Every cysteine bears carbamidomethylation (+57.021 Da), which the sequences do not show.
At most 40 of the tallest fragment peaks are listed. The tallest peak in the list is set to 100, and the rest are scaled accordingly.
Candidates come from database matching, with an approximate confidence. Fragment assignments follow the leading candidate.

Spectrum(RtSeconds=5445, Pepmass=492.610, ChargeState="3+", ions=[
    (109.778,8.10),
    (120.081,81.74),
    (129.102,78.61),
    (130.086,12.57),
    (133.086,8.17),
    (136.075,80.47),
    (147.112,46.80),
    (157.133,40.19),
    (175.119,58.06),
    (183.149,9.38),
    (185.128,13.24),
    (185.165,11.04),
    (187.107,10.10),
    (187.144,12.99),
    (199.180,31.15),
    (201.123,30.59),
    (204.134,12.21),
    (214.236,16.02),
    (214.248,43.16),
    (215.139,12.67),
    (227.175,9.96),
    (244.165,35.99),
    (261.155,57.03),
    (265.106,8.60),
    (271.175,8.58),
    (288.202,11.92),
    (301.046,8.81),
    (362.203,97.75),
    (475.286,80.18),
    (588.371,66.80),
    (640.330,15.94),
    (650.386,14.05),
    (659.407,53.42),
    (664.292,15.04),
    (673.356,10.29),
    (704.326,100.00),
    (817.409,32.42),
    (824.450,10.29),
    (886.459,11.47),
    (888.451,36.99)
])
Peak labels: 147.112 = y1 +K | 204.134 = y2 +G | 261.155 = y3 +G | 362.203 = y4 +T | 475.286 = y5 +L | 588.371 = y6 +I | 659.407 = y7 +A | 704.326 = b6 | 817.409 = b7 +I | 888.451 = b8 +A | 129.102 = y1-H2O | 130.086 = y1-NH3 | 187.107 = y2-NH3 | 640.330 = b6-CH4SO | 824.450 = b8-CH4SO | 157.133 = int IA-CO | 185.128 = int IA | 187.144 = int LT-CO | 199.180 = int IL-CO | 215.139 = int LT | 227.175 = int IL
Candidate: KAM(+15.99)LEDIAILTGGK [99%]
Modified residues: oxidation on M3; Molecular formula: C64H114N16O21S; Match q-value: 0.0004; Observed mass: 1474.808 Da

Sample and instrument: Peptides were generated by digestion with trypsin. Recorded on Q Exactive HF.